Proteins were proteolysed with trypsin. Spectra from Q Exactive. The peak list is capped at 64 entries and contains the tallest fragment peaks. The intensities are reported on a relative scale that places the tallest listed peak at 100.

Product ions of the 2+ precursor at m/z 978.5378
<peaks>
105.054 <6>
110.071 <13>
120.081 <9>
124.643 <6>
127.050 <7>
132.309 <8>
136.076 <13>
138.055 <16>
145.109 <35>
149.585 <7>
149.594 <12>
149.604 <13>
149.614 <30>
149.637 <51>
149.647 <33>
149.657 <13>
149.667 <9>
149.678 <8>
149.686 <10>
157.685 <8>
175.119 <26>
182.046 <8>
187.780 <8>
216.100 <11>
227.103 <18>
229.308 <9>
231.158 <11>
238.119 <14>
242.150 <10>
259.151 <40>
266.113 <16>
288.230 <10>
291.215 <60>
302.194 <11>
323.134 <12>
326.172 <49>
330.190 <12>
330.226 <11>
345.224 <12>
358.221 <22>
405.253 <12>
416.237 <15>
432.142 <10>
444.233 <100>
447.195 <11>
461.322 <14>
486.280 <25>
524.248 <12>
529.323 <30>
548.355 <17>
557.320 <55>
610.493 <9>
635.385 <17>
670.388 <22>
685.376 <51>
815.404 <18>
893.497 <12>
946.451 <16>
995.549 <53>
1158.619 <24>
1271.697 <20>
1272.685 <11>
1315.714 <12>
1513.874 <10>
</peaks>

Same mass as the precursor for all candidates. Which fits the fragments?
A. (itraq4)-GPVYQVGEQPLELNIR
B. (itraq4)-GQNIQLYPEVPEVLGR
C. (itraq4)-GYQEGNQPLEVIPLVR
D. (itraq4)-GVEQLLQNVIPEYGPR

B ((itraq4)-GQNIQLYPEVPEVLGR). Series b and y, matched ions: 1 for A, 10 for B, 1 for C and 1 for D.

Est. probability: 99%
Assigned peaks: 136.076 immonium Y, 145.109 cleaved tag, 175.119 y1, 302.194 a2, 326.172 int. PEV, 330.190 b2, 345.224 y3, 416.237 a3, 444.233 b3, 529.323 a4, 557.320 b4, 670.388 y6, 685.376 b5, 995.549 y9, 1158.619 y10, 1271.697 y11